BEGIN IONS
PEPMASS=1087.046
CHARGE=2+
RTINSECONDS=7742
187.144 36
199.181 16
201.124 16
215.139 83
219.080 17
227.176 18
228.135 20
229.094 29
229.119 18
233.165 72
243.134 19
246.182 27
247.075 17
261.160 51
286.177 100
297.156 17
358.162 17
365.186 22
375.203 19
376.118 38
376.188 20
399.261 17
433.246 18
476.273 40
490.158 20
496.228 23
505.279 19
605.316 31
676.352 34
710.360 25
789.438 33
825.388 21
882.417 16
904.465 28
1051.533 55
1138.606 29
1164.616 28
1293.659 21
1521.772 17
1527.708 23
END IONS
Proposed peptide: FLNNYDLEIFDLAETEVK (confidence 90%)
Calculated monoisotopic mass: 2172.0627 Da | Explained intensity: 42% | Protein: Tetratricopeptide repeat protein (HMPREF0397_1322, D5RDN7) | Taxon: Fusobacterium nucleatum | Residues whose order the peaks leave open: F1-L2, N4-Y5, D6-L7, T15-E16, V17-K18
Peak assignments: 233.165 a(2) | 246.182 y(2) | 261.160 b(2) | 358.162 int(DLE) | 375.203 b(3) | 376.188 int(IFD) | 476.273 y(4) | 605.316 y(5) | 676.352 y(6) | 789.438 y(7) | 904.465 y(8) | 1051.533 y(9) | 1164.616 y(10) | 1293.659 y(11) | 1521.772 y(13)
Probable second peptide in the scan: TLAIFVSQSGETIDTLMSMK, 2+, precursor 1086.55. Ions: 215.139 b(2) | 286.177 b(3) | 365.186 y(3) | 399.261 b(4) | 496.228 y(4) | 710.360 y(6) | 825.388 y(7) | 1527.708 y(14)

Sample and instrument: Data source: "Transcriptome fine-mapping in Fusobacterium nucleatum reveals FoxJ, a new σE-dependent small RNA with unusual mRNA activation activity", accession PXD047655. The analysed material came from Fusobacterium nucleatum subsp. nucleatum ATCC 23726. The sample: strain: ATCC 23726; material: cells; genome: NZ_CP028109.1. The digestion used trypsin. MS2 spectra: HCD, acquired on Orbitrap Fusion.